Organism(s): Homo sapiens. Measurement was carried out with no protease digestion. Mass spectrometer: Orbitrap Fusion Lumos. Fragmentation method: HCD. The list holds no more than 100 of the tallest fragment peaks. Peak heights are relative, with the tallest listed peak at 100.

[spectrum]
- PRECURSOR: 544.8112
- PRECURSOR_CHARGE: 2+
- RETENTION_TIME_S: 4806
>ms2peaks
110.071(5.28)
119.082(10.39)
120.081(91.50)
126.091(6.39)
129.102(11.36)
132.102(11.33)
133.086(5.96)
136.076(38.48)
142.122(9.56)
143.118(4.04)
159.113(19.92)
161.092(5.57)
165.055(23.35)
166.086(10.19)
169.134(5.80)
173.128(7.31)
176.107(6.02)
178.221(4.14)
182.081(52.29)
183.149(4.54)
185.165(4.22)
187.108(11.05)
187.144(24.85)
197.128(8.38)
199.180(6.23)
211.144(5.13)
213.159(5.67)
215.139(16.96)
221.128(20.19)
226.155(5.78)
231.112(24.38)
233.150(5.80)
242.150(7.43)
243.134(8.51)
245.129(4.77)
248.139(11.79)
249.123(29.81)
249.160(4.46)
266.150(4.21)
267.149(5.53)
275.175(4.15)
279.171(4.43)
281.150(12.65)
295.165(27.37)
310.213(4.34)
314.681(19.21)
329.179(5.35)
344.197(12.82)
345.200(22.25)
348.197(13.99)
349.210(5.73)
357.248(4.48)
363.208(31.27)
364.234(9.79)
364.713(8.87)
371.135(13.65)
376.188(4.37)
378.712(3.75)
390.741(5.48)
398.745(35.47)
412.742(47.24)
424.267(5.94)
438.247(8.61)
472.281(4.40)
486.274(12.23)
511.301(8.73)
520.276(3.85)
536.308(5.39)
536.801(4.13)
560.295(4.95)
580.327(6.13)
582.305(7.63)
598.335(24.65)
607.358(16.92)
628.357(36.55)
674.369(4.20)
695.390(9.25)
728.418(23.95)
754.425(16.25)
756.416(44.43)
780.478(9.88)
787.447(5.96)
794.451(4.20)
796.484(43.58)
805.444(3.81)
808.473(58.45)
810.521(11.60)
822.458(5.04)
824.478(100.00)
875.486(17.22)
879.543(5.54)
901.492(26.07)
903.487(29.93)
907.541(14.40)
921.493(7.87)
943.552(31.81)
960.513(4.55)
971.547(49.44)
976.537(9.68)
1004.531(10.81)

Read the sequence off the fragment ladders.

With a charge of 2+, the precursor at m/z 544.8112 amounts to 1087.608 Da as a neutral molecule.

b series | from N-terminus | start H+ (1.007):
b 364.234: +363.227 = an open gap
b 511.301: +147.067 = F
b 598.335: +87.034 = S
b 695.390: +97.055 = P
b 808.473: +113.083 = L/I
b 907.541: +99.068 = V
Gap between the last b ion and the whole peptide (MH+, less water): 163.06 = Y

The steps fix [gap 363.227]FSPLVY, where a mass stands for residues that they leave open. Read L as L or I.

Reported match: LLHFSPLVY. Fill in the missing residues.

- LLH: calculated 363.227, observed 363.227
Whole peptide: calculated 1087.607 Da, measured 1087.608.

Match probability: 0.99
Fragment matches: 120.081 = F immonium, 808.473 = b7, 182.081 = y1, 136.076 = Y immonium, 598.335 = b5, 907.541 = b8, 348.197 = b6 2+, 281.150 = y2, 780.478 = a7, 364.234 = b3, 695.390 = b6, 511.301 = b4, 199.180 = a2, 580.327 = b5-H2O, 879.543 = a8, 110.071 = H immonium, 310.213 = internal PLV